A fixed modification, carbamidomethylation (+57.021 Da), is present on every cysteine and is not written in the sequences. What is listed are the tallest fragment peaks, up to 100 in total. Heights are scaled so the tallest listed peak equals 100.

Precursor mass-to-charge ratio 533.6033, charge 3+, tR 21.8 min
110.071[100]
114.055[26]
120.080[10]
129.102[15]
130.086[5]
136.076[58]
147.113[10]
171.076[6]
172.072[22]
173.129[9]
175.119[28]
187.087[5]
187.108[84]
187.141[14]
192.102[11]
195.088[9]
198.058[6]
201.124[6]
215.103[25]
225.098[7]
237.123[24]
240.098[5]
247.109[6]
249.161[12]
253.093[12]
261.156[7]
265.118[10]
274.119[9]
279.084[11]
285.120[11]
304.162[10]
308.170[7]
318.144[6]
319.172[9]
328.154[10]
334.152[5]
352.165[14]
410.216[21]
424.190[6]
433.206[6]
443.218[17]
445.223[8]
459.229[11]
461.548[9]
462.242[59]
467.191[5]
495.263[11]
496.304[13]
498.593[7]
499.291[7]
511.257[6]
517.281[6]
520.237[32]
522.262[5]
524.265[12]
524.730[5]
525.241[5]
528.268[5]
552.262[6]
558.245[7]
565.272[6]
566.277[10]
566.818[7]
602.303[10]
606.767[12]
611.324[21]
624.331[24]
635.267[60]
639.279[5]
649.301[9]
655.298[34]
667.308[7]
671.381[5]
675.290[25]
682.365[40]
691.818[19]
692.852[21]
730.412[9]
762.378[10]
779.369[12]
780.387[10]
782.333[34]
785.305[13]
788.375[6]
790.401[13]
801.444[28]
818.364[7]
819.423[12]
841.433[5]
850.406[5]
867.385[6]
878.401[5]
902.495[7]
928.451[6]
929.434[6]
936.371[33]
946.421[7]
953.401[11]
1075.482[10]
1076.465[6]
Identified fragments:
- H immonium, 110.071
- y1, 175.119
- a2, 187.108
- b2, 215.103
- b6++, 334.152
- b3, 352.165
- y7++, 410.216
- b8++, 459.229
- y12+++, 462.242
- b4, 467.191
- y13+++, 495.263
- y4, 496.304
- y9++, 517.281
- b10++, 552.262
- y10++, 566.818
- y5, 611.324
- y11++, 624.331
- b6-H2O, 649.301
- b6, 667.308
- y6, 682.365
- y12++, 692.852
- b7-H2O, 762.378
- b7, 780.387
- y7, 819.423
Candidate: DVHDVTLHADAIHR, probability 90%
Modifications: none
Theoretical neutral mass: 1597.7961 Da
Precursor error: -5.0 ppm
Matched intensity: 37%
Species: Mus musculus
Termini: one end was not made by the enzyme

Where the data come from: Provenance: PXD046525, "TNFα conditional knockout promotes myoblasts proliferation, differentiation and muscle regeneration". The sample analysed here came from Mus musculus. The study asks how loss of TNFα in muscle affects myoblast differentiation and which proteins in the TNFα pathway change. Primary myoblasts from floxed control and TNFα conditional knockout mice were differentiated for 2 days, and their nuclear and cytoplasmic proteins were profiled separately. Sample conditions: material: primary myoblasts; genotype: floxed control (Tnf flox); time: 2 days differentiation; extract: cytoplasmic protein fraction. The proteins were cleaved with trypsin. Instrument: Orbitrap Exploris 480; fragmentation: HCD.